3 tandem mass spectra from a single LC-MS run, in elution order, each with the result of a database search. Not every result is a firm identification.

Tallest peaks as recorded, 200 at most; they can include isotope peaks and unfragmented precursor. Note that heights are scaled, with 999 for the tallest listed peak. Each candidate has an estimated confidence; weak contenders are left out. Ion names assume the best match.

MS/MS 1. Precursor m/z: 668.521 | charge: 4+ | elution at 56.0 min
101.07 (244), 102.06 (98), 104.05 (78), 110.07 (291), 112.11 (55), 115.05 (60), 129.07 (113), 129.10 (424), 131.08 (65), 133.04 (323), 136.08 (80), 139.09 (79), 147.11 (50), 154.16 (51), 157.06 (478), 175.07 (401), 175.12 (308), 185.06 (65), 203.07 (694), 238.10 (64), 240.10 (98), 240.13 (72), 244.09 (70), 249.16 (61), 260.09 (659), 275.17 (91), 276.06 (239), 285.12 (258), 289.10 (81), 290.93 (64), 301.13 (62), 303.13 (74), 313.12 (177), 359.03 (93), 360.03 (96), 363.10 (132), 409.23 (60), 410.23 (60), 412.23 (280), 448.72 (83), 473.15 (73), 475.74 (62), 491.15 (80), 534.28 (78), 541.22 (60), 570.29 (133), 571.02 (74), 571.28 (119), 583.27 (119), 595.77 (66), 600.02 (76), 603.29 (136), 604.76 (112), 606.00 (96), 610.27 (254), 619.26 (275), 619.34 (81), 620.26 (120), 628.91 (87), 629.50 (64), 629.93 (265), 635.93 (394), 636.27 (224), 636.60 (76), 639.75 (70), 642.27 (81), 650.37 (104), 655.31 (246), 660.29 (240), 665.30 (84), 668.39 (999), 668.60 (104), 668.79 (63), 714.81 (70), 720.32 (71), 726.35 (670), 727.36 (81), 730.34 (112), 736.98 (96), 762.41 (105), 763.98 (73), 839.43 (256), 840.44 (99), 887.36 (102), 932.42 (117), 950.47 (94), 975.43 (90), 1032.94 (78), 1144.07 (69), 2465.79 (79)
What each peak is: 147.11 y1 +K | 275.17 y2 +Q | 412.23 y3 +H | 655.31 y5 +QD | 726.35 y6 +A | 839.43 y7 +I | 571.28 y10(2+) +SSQ | 203.07 b2 +SD | 260.09 b3 +G | 491.15 b5 +AC(cam) | 129.10 y1-H2O | 950.47 y8-NH3 | 475.74 y8-NH3(2+) | 185.06 b2-H2O | 313.12 b4-H2O | 473.15 b5-H2O | 175.07 a2 | 244.09 int. DGA | 285.12 int. SSQ-H2O | 289.10 int. GAC(cam) | 303.13 int. SSQ | 101.07 immonium Q | 102.06 immonium E | 110.07 immonium H | 133.04 immonium C(cam) | 727.36 y6 isotope | 840.44 y7 isotope
Best candidate: SDGAC(cam)DS(ph)PSSDKENSSQIAQDHQK (confidence 55%) or SDGAC(cam)DSPS(ph)SDKENSSQIAQDHQK (confidence 20%) or SDGAC(cam)DSPSS(ph)DKENSSQIAQDHQK (confidence 15%)
Localization is not certain.
Protein match: Tyrosine-protein kinase BAZ1B (BAZ1B, Q9UIG0)

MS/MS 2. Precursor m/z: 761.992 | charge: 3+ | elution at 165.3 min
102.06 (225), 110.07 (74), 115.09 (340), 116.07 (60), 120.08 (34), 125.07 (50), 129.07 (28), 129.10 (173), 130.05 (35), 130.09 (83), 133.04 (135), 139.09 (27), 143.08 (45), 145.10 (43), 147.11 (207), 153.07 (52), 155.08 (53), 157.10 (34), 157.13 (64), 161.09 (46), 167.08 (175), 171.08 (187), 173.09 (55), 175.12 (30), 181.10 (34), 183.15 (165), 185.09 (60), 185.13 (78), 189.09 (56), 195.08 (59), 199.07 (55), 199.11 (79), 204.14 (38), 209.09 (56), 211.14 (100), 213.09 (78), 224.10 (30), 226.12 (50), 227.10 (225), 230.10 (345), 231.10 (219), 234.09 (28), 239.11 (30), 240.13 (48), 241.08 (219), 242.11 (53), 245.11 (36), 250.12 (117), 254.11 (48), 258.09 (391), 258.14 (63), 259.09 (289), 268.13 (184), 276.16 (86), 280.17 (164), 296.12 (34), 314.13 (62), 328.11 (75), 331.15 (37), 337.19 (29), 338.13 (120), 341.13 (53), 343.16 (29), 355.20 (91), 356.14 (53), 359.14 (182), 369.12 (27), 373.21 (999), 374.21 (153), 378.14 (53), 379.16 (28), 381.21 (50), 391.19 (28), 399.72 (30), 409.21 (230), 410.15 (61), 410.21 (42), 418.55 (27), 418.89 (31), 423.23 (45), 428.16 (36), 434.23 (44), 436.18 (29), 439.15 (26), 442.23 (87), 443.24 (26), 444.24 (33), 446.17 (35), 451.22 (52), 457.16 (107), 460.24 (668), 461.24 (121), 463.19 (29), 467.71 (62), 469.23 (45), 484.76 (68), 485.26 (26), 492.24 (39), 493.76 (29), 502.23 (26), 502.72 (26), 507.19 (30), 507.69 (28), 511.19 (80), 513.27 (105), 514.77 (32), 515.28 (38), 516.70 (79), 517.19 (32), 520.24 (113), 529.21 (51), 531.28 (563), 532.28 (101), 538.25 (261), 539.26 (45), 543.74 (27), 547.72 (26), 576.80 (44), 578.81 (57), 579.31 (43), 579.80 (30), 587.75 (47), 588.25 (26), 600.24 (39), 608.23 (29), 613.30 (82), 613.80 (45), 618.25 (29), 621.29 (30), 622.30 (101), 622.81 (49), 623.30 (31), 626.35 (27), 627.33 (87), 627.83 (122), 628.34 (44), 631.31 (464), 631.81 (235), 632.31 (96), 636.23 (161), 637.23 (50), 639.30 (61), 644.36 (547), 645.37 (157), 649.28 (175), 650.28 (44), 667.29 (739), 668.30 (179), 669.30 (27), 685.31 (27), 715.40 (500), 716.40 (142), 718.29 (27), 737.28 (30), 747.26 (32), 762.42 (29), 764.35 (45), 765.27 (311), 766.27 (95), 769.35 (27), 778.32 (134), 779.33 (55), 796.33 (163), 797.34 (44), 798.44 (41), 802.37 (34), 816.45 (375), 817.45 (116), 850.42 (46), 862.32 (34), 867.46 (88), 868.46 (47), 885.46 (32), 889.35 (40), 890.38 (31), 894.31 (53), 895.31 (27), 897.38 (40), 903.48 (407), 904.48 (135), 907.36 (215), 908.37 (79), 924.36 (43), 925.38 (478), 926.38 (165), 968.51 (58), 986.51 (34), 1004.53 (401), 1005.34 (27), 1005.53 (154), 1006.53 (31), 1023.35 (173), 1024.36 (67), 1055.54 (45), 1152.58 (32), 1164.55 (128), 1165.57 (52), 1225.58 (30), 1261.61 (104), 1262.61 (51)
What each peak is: 147.11 y1 +K | 276.16 y2 +E | 373.21 y3 +P | 460.24 y4 +S | 531.28 y5 +A | 644.36 y6 +I | 715.40 y7 +A | 816.45 y8 +T | 903.48 y9 +S | 1004.53 y10 +T | 1164.55 y11 +C(cam) | 1261.61 y12 +P | 631.31 y12(2+) | 356.14 b3 +EEP | 469.23 b4 +L | 636.23 b5 +S(ph) | 765.27 b6 +E | 894.31 b7 +E | 1023.35 b8 +E | 129.10 y1-H2O | 130.09 y1-NH3 | 258.14 y2-H2O | 355.20 y3-H2O | 442.23 y4-H2O | 513.27 y5-H2O | 626.35 y6-H2O | 798.44 y8-H2O | 399.72 y8-H2O(2+) | 885.46 y9-H2O | 986.51 y10-H2O | 493.76 y10-H2O(2+) | 622.30 y12-H2O(2+) | 241.08 b2-H2O | 338.13 b3-H2O | 451.22 b4-H2O | 538.25 b5-H3PO4 | 667.29 b6-H3PO4 | 747.26 b6-H2O | 796.33 b7-H3PO4 | 925.38 b8-H3PO4 | 1005.34 b8-H2O | 102.06 a1 | 608.23 a5 | 737.28 a6 | 145.10 int. TA-CO | 155.08 int. TA-H2O | 157.10 int. SP-CO | 157.13 int. AI-CO | 161.09 int. TS-CO | 167.08 int. SP-H2O | 171.08 int. TS-H2O | 173.09 int. TA | 183.15 int. PL-CO | 185.09 int. SP | 185.13 int. AI | 189.09 int. TS | 199.11 int. EP-CO | 209.09 int. EP-H2O | 211.14 int. PL | 227.10 int. EP | 230.10 int. PC(cam)-CO | 231.10 int. EE-CO | 258.09 int. PC(cam) | 259.09 int. EE | 296.12 int. SPE-H2O | 314.13 int. SPE | 341.13 int. PC(cam)T-H2O | 359.14 int. PC(cam)T | 378.14 int. PLS(ph) | 446.17 int. PC(cam)TS | 507.19 int. EPLS(ph) | 133.04 immonium C(cam) | 374.21 y3 isotope | 443.24 y4-H2O isotope | 461.24 y4 isotope | 532.28 y5 isotope | 622.81 y12-H2O(2+) isotope | 623.30 y12-H2O(2+) 2nd isotope | 631.81 y12(2+) isotope | 632.31 y12(2+) 2nd isotope | 637.23 b5 isotope | 645.37 y6 isotope | 668.30 b6-H3PO4 isotope | 669.30 b6-H3PO4 2nd isotope | 716.40 y7 isotope | 766.27 b6 isotope | 797.34 b7-H3PO4 isotope | 817.45 y8 isotope | 895.31 b7 isotope | 904.48 y9 isotope | 926.38 b8-H3PO4 isotope | 1005.53 y10 isotope | 1006.53 y10 2nd isotope | 1024.36 b8 isotope | 1165.57 y11 isotope | 1262.61 y12 isotope
Best candidate: EEPLS(ph)EEEPC(cam)TSTAIASPEK (confidence 99%)
Modified residues: phosphorylation on S5 and carbamidomethylation on C10
Chemical formula: C91H147N22O42PS
Cleavages seen: 17 of 19
Protein match: Nucleolar protein 58 (NOP58, Q9Y2X3)

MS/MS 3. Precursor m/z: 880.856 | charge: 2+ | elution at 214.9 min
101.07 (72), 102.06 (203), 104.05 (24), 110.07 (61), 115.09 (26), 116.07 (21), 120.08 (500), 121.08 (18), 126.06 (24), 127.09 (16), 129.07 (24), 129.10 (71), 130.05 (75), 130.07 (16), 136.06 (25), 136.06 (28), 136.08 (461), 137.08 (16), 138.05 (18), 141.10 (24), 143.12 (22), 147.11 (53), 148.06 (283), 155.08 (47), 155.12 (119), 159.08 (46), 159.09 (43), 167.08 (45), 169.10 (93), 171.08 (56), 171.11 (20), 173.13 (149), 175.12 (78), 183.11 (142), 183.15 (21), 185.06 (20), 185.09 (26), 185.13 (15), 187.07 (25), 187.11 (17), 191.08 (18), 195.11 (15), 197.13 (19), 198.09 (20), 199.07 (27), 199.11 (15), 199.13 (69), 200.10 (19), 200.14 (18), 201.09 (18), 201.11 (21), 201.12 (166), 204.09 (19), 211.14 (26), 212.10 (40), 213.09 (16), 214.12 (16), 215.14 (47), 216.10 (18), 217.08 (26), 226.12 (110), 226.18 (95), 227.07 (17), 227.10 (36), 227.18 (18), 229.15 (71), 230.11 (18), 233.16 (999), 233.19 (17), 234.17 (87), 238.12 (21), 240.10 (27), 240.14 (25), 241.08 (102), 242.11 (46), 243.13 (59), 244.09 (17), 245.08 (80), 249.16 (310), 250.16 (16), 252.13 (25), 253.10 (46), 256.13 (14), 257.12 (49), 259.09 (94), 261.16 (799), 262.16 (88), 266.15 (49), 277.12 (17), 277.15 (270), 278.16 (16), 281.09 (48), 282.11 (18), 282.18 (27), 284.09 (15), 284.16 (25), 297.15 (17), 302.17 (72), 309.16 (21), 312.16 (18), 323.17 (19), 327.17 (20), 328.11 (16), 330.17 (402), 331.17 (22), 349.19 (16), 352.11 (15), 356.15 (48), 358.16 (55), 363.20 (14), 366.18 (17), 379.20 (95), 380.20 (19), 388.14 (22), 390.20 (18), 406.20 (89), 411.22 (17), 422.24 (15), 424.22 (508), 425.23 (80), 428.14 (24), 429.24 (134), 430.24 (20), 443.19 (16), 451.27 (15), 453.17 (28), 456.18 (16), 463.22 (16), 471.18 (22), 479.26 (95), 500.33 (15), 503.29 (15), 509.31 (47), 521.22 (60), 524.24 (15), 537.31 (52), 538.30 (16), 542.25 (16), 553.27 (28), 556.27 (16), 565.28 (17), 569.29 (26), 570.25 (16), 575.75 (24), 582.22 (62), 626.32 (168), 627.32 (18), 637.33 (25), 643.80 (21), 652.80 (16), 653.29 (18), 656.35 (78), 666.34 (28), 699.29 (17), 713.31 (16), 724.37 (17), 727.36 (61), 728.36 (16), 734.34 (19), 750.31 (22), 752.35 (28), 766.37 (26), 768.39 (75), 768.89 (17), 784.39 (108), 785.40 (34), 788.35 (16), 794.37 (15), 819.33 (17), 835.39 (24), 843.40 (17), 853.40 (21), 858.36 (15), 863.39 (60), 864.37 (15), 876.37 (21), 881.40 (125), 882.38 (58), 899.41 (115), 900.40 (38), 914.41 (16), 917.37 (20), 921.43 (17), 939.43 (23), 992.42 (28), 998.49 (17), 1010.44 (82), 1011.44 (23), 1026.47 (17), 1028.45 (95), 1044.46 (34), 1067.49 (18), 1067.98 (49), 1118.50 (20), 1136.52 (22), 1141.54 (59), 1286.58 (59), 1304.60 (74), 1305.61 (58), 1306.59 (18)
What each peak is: 148.06 y1 +E | 428.14 y3 +S(ph)L | 261.16 b2 +FI | 424.22 b3 +Y | 537.31 b4 +L | 666.34 b5 +E | 939.43 b8 +DGT | 130.05 y1-H2O | 243.13 y2-H2O | 330.17 y3-H3PO4 | 429.24 y4-H3PO4 | 921.43 b8-H2O | 1136.52 b11-H3PO4 | 233.16 a2 | 509.31 a4 | 143.12 int. AV-CO | 159.08 int. GT | 171.11 int. AV | 198.09 int. GTG-H2O | 216.10 int. GTG | 217.08 int. ED-CO | 227.07 int. ED-H2O | 245.08 int. ED | 249.16 int. IY-CO | 253.10 int. S(ph)L-CO | 277.15 int. IY | 281.09 int. S(ph)L | 358.16 int. LED | 406.20 int. YLE | 521.22 int. YLED | 102.06 immonium E | 120.08 immonium F | 136.08 immonium Y | 121.08 immonium F isotope | 137.08 immonium Y isotope | 234.17 a2 isotope | 250.16 int. IY-CO isotope | 262.16 b2 isotope | 278.16 int. IY isotope | 331.17 y3-H3PO4 isotope | 425.23 b3 isotope | 430.24 y4-H3PO4 isotope
Best candidate: FIYLEDGTGS(ph)AVS(ph)LE (confidence 60%) or FIYLEDGT(ph)GSAVS(ph)LE (confidence 35%)
Localization is not certain.
Protein match: Tumor necrosis factor receptor superfamily member 10A (TNFRSF10A, O00220)

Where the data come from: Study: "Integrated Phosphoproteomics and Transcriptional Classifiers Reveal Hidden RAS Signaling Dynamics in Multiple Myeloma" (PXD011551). Sample from Homo sapiens. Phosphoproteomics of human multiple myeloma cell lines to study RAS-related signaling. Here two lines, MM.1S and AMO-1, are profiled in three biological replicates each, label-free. Enzymatic digestion was performed using trypsin. The instrument in this experiment was Q Exactive Plus; ions were fragmented by HCD.